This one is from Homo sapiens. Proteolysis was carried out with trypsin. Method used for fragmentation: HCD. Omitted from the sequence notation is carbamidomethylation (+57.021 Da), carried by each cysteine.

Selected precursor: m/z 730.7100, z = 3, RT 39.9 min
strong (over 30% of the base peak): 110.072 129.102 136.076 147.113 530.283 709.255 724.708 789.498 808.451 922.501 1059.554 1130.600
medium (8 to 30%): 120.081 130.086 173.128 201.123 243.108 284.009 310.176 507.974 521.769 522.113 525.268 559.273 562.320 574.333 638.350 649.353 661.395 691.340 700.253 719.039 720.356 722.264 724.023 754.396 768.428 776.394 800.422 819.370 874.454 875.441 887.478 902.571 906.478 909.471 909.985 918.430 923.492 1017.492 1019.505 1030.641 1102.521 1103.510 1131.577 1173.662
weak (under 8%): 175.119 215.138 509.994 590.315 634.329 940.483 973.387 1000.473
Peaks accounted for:
mz,ion
147.11,y1
310.18,y2
525.27,y4
638.35,y5
808.45,y7
922.50,y8
1059.55,y9
530.28,y9++
909.47,y16++
649.35,y17+++
1131.58,b10
720.36,b13++
129.10,y1-H2O
130.09,y1-NH3
521.77,y9-NH3++
1000.47,b9-H2O
875.44,b16-NH3++
724.71,prec-H2O+++
110.07,immonium H
120.08,immonium F
136.08,immonium Y
ID: (ac)-SDKGNEFVVIHNGIITNYK
Chance of being right: 99%
Alternative assignments: n/a
Modifications: acetylation on the N-terminus; Chemical formula: C98H152N26O31; Monoisotopic mass: 2189.1117 Da; Mass error: -1.6 ppm; Share of listed intensity explained: 44%; Taxon: Homo sapiens; Precursor neutral mass: 2189.108 Da